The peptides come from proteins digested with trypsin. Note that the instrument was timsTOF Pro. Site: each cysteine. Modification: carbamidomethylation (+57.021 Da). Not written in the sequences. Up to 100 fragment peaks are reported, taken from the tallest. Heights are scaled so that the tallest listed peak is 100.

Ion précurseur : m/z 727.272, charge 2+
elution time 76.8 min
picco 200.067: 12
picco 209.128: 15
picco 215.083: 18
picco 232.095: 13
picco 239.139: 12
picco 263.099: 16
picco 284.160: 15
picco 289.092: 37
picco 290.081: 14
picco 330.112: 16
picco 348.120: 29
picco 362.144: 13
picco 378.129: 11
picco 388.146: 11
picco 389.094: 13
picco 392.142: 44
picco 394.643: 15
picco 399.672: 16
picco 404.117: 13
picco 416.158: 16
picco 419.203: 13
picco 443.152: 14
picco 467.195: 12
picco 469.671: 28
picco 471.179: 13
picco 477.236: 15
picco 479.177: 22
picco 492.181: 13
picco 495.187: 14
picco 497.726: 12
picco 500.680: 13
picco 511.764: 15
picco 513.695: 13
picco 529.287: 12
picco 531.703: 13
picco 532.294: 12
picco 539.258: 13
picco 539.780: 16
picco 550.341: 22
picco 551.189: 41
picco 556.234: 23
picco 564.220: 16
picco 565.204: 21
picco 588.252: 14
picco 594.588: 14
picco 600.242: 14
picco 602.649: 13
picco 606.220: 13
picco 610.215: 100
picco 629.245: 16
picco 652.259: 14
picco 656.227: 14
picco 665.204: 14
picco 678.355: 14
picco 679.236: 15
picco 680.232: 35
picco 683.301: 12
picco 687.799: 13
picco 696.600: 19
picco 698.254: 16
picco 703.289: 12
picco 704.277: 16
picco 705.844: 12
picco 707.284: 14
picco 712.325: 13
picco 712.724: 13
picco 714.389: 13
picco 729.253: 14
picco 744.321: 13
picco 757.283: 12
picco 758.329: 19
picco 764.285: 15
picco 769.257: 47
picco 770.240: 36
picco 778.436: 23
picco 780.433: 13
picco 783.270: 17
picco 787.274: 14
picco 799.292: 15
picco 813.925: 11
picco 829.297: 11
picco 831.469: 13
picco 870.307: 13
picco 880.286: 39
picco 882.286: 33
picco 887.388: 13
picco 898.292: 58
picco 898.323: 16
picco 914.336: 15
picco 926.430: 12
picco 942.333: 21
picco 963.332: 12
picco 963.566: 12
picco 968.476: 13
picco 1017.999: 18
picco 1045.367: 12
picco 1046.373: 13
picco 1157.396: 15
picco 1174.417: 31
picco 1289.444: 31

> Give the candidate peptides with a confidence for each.
* MTDFDCQFENF: 99%

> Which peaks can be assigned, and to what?
556.23 y4 | 348.12 b3 | 495.19 b4 | 610.22 b5 | 770.24 b6 | 898.29 b7 | 1045.37 b8 | 1174.42 b9 | 263.10 y2-NH3 | 392.14 y3-NH3 | 942.33 y7-NH3 | 215.08 b2-H2O | 330.11 b3-H2O | 880.29 b7-H2O | 1157.40 b9-NH3 | 467.20 a4 | 870.31 a7 | 378.13 DFD internal | 404.12 DCQ internal | 479.18 TDFD internal | 551.19 FDCQ internal | 565.20 CQFE internal | 1046.37 b8 isotope

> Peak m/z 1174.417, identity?
That peak, m/z 1174.417, is b9: the first 9 residues (MTDFDCQFE), charge 1+.